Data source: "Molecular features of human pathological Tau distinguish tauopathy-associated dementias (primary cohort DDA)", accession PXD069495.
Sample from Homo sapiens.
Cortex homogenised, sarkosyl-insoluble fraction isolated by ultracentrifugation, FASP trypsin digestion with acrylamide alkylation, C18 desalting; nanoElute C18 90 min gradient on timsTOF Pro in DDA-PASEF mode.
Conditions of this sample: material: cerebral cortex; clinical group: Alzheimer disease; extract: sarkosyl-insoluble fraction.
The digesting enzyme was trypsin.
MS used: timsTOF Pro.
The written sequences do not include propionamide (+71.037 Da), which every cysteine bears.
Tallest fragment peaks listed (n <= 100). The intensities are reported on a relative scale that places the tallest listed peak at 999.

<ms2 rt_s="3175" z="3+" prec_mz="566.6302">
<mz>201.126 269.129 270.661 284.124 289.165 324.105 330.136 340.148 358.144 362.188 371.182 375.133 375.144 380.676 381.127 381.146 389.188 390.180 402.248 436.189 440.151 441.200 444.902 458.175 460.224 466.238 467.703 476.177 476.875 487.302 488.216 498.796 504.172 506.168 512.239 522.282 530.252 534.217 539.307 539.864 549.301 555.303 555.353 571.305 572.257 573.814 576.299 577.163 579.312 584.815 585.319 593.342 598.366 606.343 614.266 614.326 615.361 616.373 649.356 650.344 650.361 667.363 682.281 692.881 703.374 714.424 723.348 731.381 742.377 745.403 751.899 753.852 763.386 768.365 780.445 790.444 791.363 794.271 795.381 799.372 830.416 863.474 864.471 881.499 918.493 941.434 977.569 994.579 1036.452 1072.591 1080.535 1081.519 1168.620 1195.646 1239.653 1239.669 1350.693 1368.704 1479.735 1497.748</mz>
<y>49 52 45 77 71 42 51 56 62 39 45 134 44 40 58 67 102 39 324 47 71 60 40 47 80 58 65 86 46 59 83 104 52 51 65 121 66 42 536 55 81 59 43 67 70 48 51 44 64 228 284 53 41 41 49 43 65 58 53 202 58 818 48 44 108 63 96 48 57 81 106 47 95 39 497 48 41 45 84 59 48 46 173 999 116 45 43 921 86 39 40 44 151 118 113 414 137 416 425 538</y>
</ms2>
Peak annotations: y_2 +NR = 289.165 | y_3 +L = 402.248 | y_4 +H = 539.307 | y_5 +Q = 667.363 | y_6 +L = 780.445 | y_7 +T = 881.499 | y_8 +L = 994.579 | y_9 +C = 1168.620 | y_9++ = 584.815 | y_10 +A = 1239.669 | y_11 +E = 1368.704 | y_12 +E = 1497.748 | b_2 +SI = 201.126 | b_5 +EEA = 530.252 | y_4-NH3 = 522.282 | y_5-NH3 = 650.344 | y_7-H2O = 863.474 | y_7-NH3 = 864.471 | y_8-NH3 = 977.569 | y_9-NH3++ = 576.299 | y_11-H2O = 1350.693 | y_12-H2O = 1479.735 | b_4-H2O = 441.200 | b_5-H2O = 512.239 | b_7-H2O = 799.372 | internal-EAC = 375.133 | internal-CLT = 389.188 | internal-ACLT = 460.224 | internal-EACL = 488.216 | y_9++ iso1 = 585.319
Possible sequences:
- SIEEACLTLQHLNR - firm
Formula: C71H120N22O24S
Calculated monoisotopic mass: 1696.8567 Da
Error: +7.1 ppm
Backbone bonds with an ion: 11 of 13
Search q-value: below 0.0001
Protein match: Microtubule-associated protein 1A (MAP1A, P78559)
Residues: 155-168
Protein's organism: Homo sapiens
Neutral mass: 1696.869 Da